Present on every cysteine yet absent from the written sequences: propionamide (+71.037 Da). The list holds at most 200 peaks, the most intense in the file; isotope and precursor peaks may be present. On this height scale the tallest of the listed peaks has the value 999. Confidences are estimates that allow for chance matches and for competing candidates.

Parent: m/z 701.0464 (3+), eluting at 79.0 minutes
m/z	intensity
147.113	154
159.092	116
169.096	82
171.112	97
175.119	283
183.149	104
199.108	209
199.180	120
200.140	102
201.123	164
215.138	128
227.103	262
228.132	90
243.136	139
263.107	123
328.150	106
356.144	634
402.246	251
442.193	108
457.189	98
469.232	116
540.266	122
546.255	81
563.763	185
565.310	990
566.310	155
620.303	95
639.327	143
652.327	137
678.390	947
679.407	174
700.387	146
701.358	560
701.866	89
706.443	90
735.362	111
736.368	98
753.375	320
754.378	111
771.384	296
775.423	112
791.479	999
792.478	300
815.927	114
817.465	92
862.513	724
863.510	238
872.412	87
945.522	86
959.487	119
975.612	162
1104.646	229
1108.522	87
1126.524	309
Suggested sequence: EDKSPITPEELALIYNLR
Match probability: 99%
PTMs: none; Chemical formula: C94H153N23O31; Precursor mass error: +3.4 ppm; Bond coverage: 9 of 17; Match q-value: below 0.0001; Measured neutral mass: 2100.117 Da; Residues the ladder does not order: E1-T7, P8-E9, N16-L17
Peak labels: 791.479 = y6; 565.310 = y4; 678.390 = y5; 862.513 = y7; 356.144 = b3-NH3; 753.375 = b7-H2O; 1126.524 = b10; 792.478 = y6 13C; 771.384 = b7; 175.119 = y1; 227.103 = int. PE; 402.246 = y3; 863.510 = y7 13C; 1104.646 = y9; 199.108 = int. TP; 563.763 = b10^2; 975.612 = y8; 566.310 = y4 13C; 243.136 = int. EL; 652.327 = b6-H2O; 215.138 = int. IT; 540.266 = int. PEELA; 469.232 = int. PEEL; 754.378 = b7-H2O 13C; 442.193 = b4-H2O; 328.150 = int. TPE; 200.140 = int. NL-CO; 171.112 = int. TP-CO; 620.303 = b11^2; 228.132 = int. NL; 1108.522 = b10-H2O

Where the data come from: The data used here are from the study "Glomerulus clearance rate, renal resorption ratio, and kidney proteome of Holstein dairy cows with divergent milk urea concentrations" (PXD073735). Sample from Bos taurus. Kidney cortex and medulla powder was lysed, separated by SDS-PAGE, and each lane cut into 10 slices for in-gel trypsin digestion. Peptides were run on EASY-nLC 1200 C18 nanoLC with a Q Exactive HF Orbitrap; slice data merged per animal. Sample conditions: strain: German Holstein; material: kidney cortex and medulla; medium: total mixed ration, 15% crude protein. The digestion used trypsin. Which instrument? Q Exactive HF.